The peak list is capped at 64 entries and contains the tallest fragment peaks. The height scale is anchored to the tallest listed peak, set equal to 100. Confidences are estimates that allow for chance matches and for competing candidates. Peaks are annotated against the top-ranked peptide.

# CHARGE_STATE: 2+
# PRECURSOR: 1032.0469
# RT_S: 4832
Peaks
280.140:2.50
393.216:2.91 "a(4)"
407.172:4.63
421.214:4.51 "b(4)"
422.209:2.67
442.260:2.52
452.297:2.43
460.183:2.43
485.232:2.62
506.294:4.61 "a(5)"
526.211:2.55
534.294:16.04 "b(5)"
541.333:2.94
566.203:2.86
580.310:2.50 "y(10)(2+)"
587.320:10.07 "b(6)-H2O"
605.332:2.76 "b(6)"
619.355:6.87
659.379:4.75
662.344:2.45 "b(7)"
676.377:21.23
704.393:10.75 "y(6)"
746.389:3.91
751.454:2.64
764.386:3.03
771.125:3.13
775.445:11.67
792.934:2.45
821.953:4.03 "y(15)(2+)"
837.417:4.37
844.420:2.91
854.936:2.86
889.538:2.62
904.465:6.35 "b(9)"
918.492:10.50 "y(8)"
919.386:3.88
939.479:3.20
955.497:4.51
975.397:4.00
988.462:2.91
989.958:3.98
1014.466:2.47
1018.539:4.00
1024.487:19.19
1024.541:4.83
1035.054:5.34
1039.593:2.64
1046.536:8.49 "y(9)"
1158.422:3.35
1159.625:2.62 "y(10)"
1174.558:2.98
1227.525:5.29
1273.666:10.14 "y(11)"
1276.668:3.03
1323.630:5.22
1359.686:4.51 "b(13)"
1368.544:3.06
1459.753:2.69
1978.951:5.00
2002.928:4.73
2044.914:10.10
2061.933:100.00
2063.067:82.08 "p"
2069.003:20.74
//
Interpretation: GSIYLAGQNIQDVSLESLR (prob. 0.99)
Elemental formula: C89H147N25O31; Precursor mass error: +4.7 ppm; Bond coverage: 9 of 18; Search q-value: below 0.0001; Order taken from the database: G1-Y4, D12-V13, S14-R19

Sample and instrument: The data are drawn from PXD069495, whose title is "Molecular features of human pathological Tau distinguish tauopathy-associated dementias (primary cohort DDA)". Biological source: Homo sapiens. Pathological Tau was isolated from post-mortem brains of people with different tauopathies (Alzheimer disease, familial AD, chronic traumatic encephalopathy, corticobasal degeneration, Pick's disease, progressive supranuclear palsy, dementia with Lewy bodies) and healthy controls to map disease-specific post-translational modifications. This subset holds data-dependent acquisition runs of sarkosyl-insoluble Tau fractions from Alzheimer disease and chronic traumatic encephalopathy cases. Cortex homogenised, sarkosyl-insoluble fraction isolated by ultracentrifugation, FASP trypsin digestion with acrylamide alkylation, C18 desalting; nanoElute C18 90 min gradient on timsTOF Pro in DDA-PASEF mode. Conditions of this sample: material: cerebral cortex; clinical group: chronic traumatic encephalopathy; extract: sarkosyl-insoluble fraction. The digesting enzyme was trypsin. What were the spectra measured on? timsTOF Pro.